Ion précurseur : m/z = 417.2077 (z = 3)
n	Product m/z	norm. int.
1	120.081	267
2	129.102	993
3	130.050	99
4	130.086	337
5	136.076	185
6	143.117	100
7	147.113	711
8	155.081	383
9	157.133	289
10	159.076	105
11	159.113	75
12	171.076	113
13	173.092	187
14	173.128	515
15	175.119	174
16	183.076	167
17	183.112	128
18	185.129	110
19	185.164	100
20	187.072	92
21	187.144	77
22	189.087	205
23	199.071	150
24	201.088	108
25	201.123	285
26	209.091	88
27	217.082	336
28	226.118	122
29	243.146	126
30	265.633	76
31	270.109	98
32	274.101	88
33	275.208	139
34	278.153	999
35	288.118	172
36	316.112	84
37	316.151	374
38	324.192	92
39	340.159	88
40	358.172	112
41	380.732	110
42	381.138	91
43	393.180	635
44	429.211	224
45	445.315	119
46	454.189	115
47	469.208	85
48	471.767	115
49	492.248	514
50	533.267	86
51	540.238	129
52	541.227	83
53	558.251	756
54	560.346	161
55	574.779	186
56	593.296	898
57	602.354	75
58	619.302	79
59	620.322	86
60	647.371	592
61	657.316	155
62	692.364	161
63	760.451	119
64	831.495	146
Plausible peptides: {"NKDAEVTVDMK": "secure, 99%"}
Mods: none; Calculated mass: 1248.6020 Da; Precursor mass error: -0.6 ppm; Explained intensity: 63%; Bonds covered: 9 of 10; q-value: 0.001; Measured neutral mass: 1248.601 Da
Fragment matches: 147.113 = y1 | 278.153 = y2 | 393.180 = y3 | 492.248 = y4 | 593.296 = y5 | 692.364 = y6 | 243.146 = b2 | 358.172 = b3 | 429.211 = b4 | 558.251 = b5 | 657.316 = b6 | 129.102 = y1-H2O | 130.086 = y1-NH3 | 226.118 = b2-NH3 | 340.159 = b3-H2O | 171.076 = b3-NH3++ | 540.238 = b5-H2O | 541.227 = b5-NH3 | 159.076 = internal DA-CO | 173.092 = internal AE-CO | 173.128 = internal VT-CO | 183.076 = internal AE-H2O | 183.112 = internal VT-H2O | 187.072 = internal DA | 201.088 = internal AE | 201.123 = internal VT | 316.112 = internal DAE | 316.151 = internal TVD

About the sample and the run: The peptides come from proteins digested with trypsin. Fragmentation was carried out by HCD, with Q Exactive HF as the instrument.